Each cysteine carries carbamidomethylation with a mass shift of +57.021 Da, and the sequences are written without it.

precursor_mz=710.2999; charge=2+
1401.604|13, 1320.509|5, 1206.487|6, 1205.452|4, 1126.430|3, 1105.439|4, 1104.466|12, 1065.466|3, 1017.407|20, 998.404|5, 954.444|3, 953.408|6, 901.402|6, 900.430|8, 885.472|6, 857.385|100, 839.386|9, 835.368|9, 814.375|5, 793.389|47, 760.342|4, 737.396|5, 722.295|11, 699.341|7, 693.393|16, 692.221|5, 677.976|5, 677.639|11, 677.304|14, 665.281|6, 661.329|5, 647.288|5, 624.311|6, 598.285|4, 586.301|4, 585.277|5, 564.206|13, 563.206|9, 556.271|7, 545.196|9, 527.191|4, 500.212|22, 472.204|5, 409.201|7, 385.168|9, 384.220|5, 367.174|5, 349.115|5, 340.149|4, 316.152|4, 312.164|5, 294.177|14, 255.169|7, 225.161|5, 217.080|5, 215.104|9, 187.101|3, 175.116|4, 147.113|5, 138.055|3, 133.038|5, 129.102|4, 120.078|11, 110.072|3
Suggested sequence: VDTSCPGM[Oxidation]FDFK, probability 0.99
Mods: oxidation on M8
Formula: C61H90N14O21S2
Monoisotopic mass: 1418.5846 Da
Precursor error: +0.4 ppm
Bond coverage: 10 of 11
Order not fixed by the main ion series: G7-M8
Ion assignments:
| m/z | ion |
|---|---|
| 857.385 | y7 |
| 793.389 | y7-CH4SO |
| 500.212 | y8-H2O²⁺ |
| 1017.407 | y8 |
| 294.177 | y2 |
| 1104.466 | y9 |
| 120.078 | immonium F |
| 215.104 | b2 |
| 839.386 | y7-H2O |
| 545.196 | b5-H2O |
| 563.206 | b5 |
| 385.168 | b4-H2O |
| 556.271 | y4 |
| 409.201 | y3 |
| 1320.509 | y11 |
| 217.080 | internal-DT |
| 147.113 | y1 |
| 349.115 | internal-TSC |
| 760.342 | y6 |
| 129.102 | y1-H2O |
| 316.152 | b3 |
| 1126.430 | b10 |

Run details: Phosphopeptide analysis by LC-MS/MS on a TripleTOF 5600; identification with Mascot and label-free quantification with Skyline. Sample details: organism: Physcomitrella patens. Digestion was done with trypsin. What were the spectra measured on? TripleTOF 5600.